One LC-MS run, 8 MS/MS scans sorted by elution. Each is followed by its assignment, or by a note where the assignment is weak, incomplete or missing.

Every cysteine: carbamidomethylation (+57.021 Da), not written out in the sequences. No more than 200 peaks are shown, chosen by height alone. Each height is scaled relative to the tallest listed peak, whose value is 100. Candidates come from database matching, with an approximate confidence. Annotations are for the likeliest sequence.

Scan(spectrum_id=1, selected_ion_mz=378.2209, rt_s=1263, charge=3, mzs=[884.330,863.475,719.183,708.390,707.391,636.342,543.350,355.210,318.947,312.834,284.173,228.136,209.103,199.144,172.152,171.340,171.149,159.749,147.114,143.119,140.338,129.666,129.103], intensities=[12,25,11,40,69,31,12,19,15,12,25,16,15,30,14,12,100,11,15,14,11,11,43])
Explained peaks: no assignments
Shortlist: no reliable match

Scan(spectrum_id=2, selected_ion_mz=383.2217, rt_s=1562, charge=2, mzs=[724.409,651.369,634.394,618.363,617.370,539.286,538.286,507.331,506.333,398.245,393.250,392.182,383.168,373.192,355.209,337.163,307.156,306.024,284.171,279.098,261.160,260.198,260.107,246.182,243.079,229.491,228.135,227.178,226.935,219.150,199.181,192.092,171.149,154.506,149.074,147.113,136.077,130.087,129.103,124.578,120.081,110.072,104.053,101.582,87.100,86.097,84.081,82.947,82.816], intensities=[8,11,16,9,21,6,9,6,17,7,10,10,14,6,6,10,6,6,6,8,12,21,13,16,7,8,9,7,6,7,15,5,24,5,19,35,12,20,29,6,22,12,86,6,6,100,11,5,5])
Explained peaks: no assignments
Shortlist: unidentified

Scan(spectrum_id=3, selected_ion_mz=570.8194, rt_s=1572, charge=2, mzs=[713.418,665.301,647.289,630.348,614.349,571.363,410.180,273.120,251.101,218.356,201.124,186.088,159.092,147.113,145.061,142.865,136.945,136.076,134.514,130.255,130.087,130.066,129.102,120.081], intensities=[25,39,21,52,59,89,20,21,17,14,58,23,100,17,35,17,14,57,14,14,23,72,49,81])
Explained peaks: no assignments
Shortlist: unidentified

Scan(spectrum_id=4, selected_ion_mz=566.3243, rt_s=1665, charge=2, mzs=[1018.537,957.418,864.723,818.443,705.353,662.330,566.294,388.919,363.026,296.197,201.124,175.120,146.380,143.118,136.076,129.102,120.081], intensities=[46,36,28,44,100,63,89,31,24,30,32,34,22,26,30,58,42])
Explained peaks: 175.120 y1 +R, 705.353 y6, 818.443 y7 +I, 1018.537 y9 +SL, 201.124 b2 +IS, 296.197 b3-H2O
Shortlist:
1. ISLISNSEIR (95%)

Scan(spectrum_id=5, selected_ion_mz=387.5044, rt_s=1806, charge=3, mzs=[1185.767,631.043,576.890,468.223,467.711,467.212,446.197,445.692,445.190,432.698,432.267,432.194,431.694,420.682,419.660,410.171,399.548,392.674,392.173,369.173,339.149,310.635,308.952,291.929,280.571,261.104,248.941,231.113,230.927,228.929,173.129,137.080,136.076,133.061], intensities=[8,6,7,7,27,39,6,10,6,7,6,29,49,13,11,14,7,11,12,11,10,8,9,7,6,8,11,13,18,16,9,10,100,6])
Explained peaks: no assignments
Shortlist: unassigned

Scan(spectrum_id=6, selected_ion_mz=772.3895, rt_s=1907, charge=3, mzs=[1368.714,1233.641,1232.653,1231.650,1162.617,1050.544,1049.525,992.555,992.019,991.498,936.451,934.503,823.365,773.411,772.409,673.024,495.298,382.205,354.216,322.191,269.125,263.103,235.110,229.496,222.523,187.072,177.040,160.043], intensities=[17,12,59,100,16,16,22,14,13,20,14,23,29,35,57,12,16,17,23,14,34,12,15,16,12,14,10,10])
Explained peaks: no assignments
Shortlist: unknown

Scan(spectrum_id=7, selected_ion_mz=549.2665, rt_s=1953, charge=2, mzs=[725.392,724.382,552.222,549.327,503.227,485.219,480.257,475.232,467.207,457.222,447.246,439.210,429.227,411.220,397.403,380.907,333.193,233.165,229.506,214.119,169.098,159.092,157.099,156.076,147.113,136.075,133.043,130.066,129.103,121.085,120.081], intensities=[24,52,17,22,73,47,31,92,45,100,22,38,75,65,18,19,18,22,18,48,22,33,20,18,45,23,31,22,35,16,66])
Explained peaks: 147.113 y1 +K, 333.193 y2 +W, 480.257 y3 +F, 724.382 y5 +PF, 214.119 b2 +VN, 129.103 y1-H2O, 120.081 immonium F, 133.043 immonium C(cam), 159.092 immonium W, 121.085 immonium F isotope, 725.392 y5 isotope
Shortlist:
1. VNCPFFWK (90%)

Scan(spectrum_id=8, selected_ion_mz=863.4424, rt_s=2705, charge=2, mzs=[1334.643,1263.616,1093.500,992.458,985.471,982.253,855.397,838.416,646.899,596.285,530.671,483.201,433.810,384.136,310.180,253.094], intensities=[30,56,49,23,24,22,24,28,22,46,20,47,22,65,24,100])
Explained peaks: no assignments
Shortlist: no peptide assigned

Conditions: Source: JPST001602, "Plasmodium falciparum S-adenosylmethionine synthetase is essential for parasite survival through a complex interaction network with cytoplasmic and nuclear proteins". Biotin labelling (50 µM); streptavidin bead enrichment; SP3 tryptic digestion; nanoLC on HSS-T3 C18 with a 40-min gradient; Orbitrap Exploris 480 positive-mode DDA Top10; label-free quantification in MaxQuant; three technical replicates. The protease used was trypsin. Fragmentation mode: HCD.